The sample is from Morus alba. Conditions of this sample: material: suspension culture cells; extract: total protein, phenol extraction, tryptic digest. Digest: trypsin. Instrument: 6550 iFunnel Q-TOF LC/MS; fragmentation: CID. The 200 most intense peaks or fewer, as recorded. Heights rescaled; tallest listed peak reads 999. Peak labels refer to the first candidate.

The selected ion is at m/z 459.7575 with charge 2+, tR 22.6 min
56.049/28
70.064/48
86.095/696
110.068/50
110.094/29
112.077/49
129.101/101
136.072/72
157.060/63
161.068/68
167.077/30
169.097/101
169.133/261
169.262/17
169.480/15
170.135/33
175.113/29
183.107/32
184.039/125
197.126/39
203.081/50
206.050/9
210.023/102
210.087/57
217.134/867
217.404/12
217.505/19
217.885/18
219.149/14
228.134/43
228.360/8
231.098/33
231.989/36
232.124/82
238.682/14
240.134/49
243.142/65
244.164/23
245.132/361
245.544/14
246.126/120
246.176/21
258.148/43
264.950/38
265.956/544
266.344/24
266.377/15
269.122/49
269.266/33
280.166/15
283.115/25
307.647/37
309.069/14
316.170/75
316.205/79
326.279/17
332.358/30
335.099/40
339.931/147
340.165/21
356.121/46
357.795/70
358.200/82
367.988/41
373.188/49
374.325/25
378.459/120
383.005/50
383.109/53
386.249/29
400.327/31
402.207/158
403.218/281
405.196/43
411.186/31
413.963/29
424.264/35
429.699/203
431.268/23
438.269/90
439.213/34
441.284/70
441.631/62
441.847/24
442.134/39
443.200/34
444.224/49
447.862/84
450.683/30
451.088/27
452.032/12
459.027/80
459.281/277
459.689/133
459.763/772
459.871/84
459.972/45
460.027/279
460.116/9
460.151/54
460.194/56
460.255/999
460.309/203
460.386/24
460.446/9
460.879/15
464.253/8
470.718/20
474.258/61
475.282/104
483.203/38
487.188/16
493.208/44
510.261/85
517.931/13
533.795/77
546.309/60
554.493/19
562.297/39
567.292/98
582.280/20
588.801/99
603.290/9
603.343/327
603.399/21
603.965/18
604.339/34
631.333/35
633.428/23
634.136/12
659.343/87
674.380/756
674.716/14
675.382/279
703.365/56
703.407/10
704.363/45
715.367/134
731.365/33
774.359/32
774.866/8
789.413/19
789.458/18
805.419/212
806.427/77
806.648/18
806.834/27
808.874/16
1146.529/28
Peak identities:
86.095	immonium L/I
129.101	y1-H2O
217.134	a2
245.132	b2
246.176	y2
316.170	b3
373.188	b4
403.218	y9²⁺
444.224	b5
475.282	y5
603.343	y7
674.380	y8
675.382	y8 iso1
805.419	y9
806.427	y9 iso1
Peptide: LMAGAAGTVK
Conf.: confident
Alternatives: none
Mods: none; Elemental formula: C39H71N11O12S; Precursor error: +0.0 ppm; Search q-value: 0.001; Protein: Succinate-semialdehyde dehydrogenase (L484_019242, W9RD35); Location: 282-291; Measured neutral mass: 917.500 Da